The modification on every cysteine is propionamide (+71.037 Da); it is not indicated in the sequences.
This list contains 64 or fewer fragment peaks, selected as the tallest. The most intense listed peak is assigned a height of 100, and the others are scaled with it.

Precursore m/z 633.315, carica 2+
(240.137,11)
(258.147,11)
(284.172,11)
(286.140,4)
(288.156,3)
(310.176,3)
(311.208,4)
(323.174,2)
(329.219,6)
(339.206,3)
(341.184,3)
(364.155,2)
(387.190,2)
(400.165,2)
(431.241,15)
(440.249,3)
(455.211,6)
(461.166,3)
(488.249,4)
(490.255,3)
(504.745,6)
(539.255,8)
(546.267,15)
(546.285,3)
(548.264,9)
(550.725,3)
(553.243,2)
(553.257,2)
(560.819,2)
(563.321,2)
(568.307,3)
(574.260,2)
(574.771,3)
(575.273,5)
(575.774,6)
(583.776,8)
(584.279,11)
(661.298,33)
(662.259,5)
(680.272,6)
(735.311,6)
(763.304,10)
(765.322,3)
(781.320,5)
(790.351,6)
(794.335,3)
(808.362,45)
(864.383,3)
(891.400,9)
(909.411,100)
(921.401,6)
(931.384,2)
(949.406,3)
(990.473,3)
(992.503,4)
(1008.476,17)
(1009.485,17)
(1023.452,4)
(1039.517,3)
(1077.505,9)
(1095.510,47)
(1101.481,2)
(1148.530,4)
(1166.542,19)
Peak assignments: {"240.14": "b3-H2O", "258.15": "b3", "284.17": "y2", "288.16": "int SVT", "339.21": "b4-H2O", "431.24": "y3", "440.25": "b5-H2O", "455.21": "y7²⁺", "504.75": "y8²⁺", "539.26": "y9-H2O²⁺", "546.27": "y4", "548.26": "y9²⁺", "574.77": "y10-H2O²⁺", "575.27": "y10-NH3²⁺", "575.77": "y10-NH3²⁺ iso1", "583.78": "y10²⁺", "661.30": "y5", "790.35": "y6-H2O", "808.36": "y6", "891.40": "y7-H2O", "909.41": "y7", "990.47": "y8-H2O", "1008.48": "y8", "1009.49": "y8 iso1", "1077.51": "y9-H2O", "1095.51": "y9", "1101.48": "b10-H2O", "1148.53": "y10-H2O", "1166.54": "y10"}
Ranking: {"VASVTFDDFHK": 0.99}
Mods: none | Calculated mass: 1264.6088 Da | Explained intensity: 76% | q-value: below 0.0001 | Protein: Major vault protein (MVP, Q14764) | Location: 583-593 | Species: Homo sapiens | Neutral mass: 1264.615 Da | Peptide ends: one end was not made by the enzyme | Order taken from the database: H10-K11

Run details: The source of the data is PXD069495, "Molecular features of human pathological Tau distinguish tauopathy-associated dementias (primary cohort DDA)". This one is from Homo sapiens. Conditions of this sample: material: cerebral cortex; clinical group: chronic traumatic encephalopathy; extract: sarkosyl-insoluble fraction. Protein cleavage by trypsin. These spectra were measured on timsTOF Pro.